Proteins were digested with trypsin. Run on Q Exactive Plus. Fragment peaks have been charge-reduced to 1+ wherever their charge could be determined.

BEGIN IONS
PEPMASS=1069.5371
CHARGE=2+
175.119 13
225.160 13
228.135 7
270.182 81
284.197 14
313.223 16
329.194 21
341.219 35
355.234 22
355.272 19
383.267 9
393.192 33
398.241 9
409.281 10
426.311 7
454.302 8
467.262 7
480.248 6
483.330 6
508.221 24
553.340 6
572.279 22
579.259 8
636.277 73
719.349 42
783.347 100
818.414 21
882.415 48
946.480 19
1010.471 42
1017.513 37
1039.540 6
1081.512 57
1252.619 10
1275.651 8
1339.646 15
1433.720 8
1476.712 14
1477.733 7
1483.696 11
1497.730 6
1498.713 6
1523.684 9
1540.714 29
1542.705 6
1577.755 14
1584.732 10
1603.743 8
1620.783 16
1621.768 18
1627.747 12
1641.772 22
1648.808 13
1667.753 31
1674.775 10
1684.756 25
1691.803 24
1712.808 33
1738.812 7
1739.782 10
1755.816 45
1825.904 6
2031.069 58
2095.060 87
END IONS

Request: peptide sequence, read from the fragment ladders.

The neutral mass is 2137.060 Da for the 2+ precursor at m/z 1069.5371.

Beginning at water plus a proton (19.018), read the y ions from the C-terminus:
y1 175.119: +156.101 = R
y3 393.192: +218.073 = a gap consistent with A + M(+15.99), or M + S
y4 508.221: +115.029 = D
y5 579.259: +71.038 = A
y6 636.277: +57.018 = G
y7 783.347: +147.070 = F
y8 882.415: +99.068 = V
y9 1010.471: +128.056 = Q
y10 1081.512: +71.041 = A
y11 1252.619: +171.107 = K(+43.01)
y12 1339.646: +87.027 = S
y14 1483.696: +144.050 = a gap consistent with G + S
y15 1540.714: +57.018 = G
y16 1627.747: +87.033 = S
y17 1684.756: +57.009 = G
Remaining mass between the last y ion and MH+: 453.31 = a stretch that the mass alone does not identify

b ions, from the N-terminus, starting at a proton (1.007):
b(n) 270.182: +269.175 = a gap consistent with L/I + R
b(n) 383.267: +113.085 = L/I
b(n) 454.302: +71.035 = A

These singly charged ions give only part of the sequence: [269.175]LAGSG[144.050]SK(+43.01)AQVFGAD[218.073]R. L stands for leucine or isoleucine, which have the same mass.

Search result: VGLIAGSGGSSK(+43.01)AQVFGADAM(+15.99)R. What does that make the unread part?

The gap of 269.175 is VGL, calculated 269.174.
The gap of 144.050 is GS, calculated 144.053.
The gap of 218.073 is AM(+15.99), calculated 218.073.
The whole peptide comes to 2137.059 Da, against 2137.060 measured.

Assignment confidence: very likely, 90%
Marked peaks:
175.119 → y1
228.135 → int QV
270.182 → b3
284.197 → int GLI
329.194 → y3-CH4SO
355.234 → int GLIA
355.272 → a4
383.267 → b4
393.192 → y3
426.311 → a5
454.302 → b5
508.221 → y4
572.279 → y6-CH4SO
579.259 → y5
636.277 → y6
719.349 → y7-CH4SO
783.347 → y7
818.414 → y8-CH4SO
882.415 → y8
946.480 → y9-CH4SO
1010.471 → y9
1017.513 → y10-CH4SO
1039.540 → b12-H2O
1081.512 → y10
1252.619 → y11
1275.651 → y12-CH4SO
1339.646 → y12
1476.712 → y15-CH4SO
1483.696 → y14
1523.684 → y15-NH3
1540.714 → y15
1620.783 → y17-CH4SO
1627.747 → y16
1667.753 → y17-NH3
1684.756 → y17
1691.803 → y18-CH4SO
1738.812 → y18-NH3
1755.816 → y18